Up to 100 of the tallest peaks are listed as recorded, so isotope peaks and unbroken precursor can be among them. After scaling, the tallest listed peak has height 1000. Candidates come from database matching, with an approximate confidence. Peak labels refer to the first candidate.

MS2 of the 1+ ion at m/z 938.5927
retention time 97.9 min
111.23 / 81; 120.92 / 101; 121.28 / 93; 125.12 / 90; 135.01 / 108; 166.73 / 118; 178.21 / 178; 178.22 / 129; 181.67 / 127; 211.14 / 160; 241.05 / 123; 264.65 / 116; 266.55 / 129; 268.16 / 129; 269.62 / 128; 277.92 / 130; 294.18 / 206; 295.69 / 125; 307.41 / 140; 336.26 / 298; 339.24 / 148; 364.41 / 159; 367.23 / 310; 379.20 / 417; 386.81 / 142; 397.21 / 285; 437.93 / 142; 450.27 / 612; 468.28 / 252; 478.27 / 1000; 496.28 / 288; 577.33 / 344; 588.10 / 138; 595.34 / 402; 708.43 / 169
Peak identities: b2 211.14; b3 268.16; b4 397.21; b5 496.28; b6 595.34; b7 708.43; b4-H2O 379.20; b5-H2O 478.27; b6-H2O 577.33; a5 468.28
Best match: IPGEVVLVL (confident, 99%)
Modified residues: none
Formula: C45H79N9O12
Precursor mass error: +0.6 ppm
Bond coverage: 6 of 8
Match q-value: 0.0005
Protein: Putative solute carrier family 26 member 10P (SLC26A10P, Q8NG04)
Location: 230-238
Protein's organism: Homo sapiens
Measured neutral mass: 937.585 Da
Order taken from the database: I1-P2, V8-L9

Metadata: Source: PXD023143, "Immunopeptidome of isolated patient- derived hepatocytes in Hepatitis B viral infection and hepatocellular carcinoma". Organism of origin: Homo sapiens. Conditions of this sample: extract: HLA-I bound peptides (immunoprecipitation). Which protease was used? None; the peptides were measured undigested. Instrument: Orbitrap Fusion Lumos, HCD.